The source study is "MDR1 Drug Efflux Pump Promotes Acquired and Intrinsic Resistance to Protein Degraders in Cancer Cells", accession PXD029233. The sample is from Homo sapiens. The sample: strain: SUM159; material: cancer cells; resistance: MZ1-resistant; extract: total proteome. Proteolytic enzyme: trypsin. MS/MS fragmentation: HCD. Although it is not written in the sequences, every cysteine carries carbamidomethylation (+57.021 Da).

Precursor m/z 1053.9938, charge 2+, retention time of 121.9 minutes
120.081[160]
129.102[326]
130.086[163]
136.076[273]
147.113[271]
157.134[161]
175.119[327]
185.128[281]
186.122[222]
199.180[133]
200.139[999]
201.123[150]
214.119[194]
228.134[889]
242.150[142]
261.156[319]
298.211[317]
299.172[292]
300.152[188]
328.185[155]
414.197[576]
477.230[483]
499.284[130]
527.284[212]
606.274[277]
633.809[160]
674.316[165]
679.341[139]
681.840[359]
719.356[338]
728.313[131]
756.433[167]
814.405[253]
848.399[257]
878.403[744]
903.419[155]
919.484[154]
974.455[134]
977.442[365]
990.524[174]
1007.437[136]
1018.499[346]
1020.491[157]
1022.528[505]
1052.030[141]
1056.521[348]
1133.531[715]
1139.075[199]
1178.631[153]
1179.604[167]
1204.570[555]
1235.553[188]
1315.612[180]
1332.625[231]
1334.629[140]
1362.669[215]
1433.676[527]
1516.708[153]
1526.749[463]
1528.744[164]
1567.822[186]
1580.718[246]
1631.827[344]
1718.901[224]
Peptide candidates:
- NIADLM[Oxidation]TQAGVEELESENK	99%
Mods: oxidation on M6
Calculated monoisotopic mass: 2105.9787 Da
Precursor error: -2.7 ppm
Explained intensity: 52%
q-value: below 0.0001
Protein: Heat shock factor-binding protein 1 (HSBP1, O75506)
Annotated peaks: 147.113 -> y1 +K, 261.156 -> y2 +N, 477.230 -> y4 +SE, 606.274 -> y5 +E, 719.356 -> y6 +L, 848.399 -> y7 +E, 977.442 -> y8 +E, 1133.531 -> y10 +GV, 1204.570 -> y11 +A, 1332.625 -> y12 +Q, 1433.676 -> y13 +T, 1580.718 -> y14 +M[Oxidation], 228.134 -> b2 +NI, 299.172 -> b3 +A, 414.197 -> b4 +D, 527.284 -> b5 +L, 674.316 -> b6 +M[Oxidation], 903.419 -> b8 +TQ, 974.455 -> b9 +A, 129.102 -> y1-H2O, 130.086 -> y1-NH3, 1315.612 -> y12-NH3, 1516.708 -> y14-CH4SO, 200.139 -> a2, 499.284 -> a5, 157.134 -> int. IA-CO, 185.128 -> int. IA